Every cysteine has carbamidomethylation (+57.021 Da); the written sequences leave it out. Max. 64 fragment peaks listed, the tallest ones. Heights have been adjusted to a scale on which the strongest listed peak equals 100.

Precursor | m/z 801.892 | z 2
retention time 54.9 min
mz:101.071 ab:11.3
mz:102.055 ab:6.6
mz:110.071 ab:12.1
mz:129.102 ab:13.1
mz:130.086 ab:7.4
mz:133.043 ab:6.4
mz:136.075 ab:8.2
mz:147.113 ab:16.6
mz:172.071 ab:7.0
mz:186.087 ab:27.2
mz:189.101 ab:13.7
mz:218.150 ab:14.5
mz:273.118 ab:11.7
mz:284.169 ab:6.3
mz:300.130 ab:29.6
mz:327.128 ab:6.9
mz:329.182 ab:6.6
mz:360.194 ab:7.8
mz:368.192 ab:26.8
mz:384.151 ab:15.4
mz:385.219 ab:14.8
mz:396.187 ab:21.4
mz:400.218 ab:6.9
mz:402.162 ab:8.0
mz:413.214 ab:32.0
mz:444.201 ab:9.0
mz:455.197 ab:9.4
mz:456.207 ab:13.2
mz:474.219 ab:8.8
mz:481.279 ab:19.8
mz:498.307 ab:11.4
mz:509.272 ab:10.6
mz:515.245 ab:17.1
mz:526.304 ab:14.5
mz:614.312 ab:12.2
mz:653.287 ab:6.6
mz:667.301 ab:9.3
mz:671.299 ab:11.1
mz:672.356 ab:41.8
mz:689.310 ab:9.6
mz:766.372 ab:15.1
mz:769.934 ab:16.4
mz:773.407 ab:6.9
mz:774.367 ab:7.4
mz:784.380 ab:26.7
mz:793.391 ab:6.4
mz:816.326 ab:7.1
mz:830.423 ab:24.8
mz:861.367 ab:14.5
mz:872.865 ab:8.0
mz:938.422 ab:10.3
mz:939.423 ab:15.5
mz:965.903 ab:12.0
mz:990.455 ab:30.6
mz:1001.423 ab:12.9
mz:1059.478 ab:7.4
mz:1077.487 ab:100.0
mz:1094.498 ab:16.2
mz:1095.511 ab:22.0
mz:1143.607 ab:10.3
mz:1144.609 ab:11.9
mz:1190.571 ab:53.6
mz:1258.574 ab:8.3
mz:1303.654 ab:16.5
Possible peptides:
1. GGGQLLSCGTPEEVAK [99%]
Mods: only the fixed ones
Molecular formula: C66H111N19O25S
Calculated monoisotopic mass: 1601.7719 Da
Explained intensity: 50%
Cleavages seen: 10 of 15
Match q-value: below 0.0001
Precursor neutral mass: 1601.769 Da
Fragment assignments:
101.071,imm. Q
102.055,imm. E
129.102,y1-H2O
130.086,y1-NH3
133.043,imm. C(cam)
147.113,y1
172.071,b3
186.087,GQ internal
218.150,y2
300.130,b4
385.219,a5
396.187,b5-NH3
413.214,b5
509.272,b6-NH3
672.356,y6
773.407,y7
830.423,y8
990.455,y9
1059.478,y10-H2O
1077.487,y10
1190.571,y11
1303.654,y12

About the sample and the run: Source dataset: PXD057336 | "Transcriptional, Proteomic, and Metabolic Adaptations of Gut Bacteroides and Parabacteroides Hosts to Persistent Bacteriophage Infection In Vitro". The peptides result from digestion with trypsin. The measurements used Orbitrap Exploris 480 as the mass spectrometer and HCD for fragmentation.